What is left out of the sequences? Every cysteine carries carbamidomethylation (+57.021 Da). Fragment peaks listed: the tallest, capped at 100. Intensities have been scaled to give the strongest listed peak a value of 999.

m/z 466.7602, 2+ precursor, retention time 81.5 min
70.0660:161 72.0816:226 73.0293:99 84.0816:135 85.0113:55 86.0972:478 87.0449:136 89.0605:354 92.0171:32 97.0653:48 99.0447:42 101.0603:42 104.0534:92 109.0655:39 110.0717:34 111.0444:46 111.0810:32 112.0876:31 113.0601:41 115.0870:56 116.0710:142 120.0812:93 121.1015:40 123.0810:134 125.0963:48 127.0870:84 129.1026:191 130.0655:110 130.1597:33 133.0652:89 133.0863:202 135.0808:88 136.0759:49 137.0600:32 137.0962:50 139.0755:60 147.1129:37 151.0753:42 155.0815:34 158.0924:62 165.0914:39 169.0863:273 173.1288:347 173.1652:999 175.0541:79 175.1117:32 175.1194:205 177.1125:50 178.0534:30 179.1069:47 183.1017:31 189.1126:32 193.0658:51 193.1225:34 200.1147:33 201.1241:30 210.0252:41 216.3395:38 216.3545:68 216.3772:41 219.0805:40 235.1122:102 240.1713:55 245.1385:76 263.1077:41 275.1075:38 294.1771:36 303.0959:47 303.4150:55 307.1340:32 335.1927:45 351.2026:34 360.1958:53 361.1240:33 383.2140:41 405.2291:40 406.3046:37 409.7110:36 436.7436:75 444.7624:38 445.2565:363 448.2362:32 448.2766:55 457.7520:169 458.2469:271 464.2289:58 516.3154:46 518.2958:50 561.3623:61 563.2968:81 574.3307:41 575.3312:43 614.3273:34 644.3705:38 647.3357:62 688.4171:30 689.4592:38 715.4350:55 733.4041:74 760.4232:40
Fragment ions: 175.1194 -> y1+ +R; 464.2289 -> y4+ +SMA; 563.2968 -> y5+ +V; 733.4041 -> y7+ +GI; 200.1147 -> b1+ +[Carbamyl]-R; 158.0924 -> y1-NH3+; 457.7520 -> parent-H2O++; 458.2469 -> parent-NH3++; 72.0816 -> Imm-V; 86.0972 -> Imm-L/I; 104.0534 -> Imm-M; 112.0876 -> Imm-R-NH3
Peptide candidates: {"[Carbamyl]-RGIVSMAR": "doubtful, 25%"}

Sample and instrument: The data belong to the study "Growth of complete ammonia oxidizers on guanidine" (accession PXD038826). Species sampled: Candidatus Nitrospira inopinata. Digestion protease: trypsin. Spectra were acquired by HCD fragmentation; the instrument was Q Exactive HF.